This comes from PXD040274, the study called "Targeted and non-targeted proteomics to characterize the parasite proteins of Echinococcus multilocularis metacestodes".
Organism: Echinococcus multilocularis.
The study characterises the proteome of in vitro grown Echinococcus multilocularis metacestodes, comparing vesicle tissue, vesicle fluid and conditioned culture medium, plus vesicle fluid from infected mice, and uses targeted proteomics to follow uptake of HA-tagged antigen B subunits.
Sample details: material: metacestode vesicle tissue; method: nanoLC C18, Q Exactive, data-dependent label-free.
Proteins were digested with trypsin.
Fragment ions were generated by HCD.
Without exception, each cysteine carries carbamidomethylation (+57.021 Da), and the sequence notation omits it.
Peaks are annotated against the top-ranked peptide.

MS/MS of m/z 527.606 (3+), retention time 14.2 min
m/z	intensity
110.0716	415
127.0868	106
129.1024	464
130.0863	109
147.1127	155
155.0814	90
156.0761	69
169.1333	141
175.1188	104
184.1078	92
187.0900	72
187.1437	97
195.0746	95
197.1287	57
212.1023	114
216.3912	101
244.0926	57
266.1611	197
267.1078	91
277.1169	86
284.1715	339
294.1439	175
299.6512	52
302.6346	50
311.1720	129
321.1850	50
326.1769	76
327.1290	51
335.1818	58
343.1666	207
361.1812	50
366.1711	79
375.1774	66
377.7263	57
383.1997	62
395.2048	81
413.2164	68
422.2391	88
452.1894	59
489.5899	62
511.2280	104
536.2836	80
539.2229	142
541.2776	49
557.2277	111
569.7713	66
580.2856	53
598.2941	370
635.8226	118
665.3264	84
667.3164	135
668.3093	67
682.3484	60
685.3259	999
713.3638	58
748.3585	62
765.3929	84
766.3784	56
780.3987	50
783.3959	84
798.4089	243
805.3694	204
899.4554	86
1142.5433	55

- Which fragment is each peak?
  y6+ 685.3259
y1-H2O+ 129.1024
Imm-H 110.0716
y5+ 598.2941
y2+ 284.1715
y7+ 798.4089
y6++ 343.1666
y2-H2O+ 266.1611
b3-NH3+ 294.1439
y1+ 147.1127
int. PV-CO 169.1333
y6-H2O+ 667.3164
b3+ 311.1720
y11++ 635.8226
b2+ 212.1023
y1-NH3+ 130.0863
b2-NH3+ 195.0746
a2+ 184.1078
int. EH 267.1078
b4-NH3+ 422.2391
y8+ 899.4554
b7-H2O+ 765.3929
b6-NH3+ 665.3264
b7+ 783.3959
y3-H2O+ 395.2048
b5-NH3+ 536.2836
y3+ 413.2164
y13+++ 489.5899
b7-H2O++ 383.1997
b6+ 682.3484
int. GQEH 452.1894
int. NE 244.0926
int. PV 197.1287
b7-NH3+ 766.3784
y10+ 1142.5433
y5-H2O+ 580.2856
y5++ 299.6512
y7-H2O+ 780.3987
y4+ 541.2776

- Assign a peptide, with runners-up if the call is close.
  {"NPVKNETLSGQEHK": 0.99}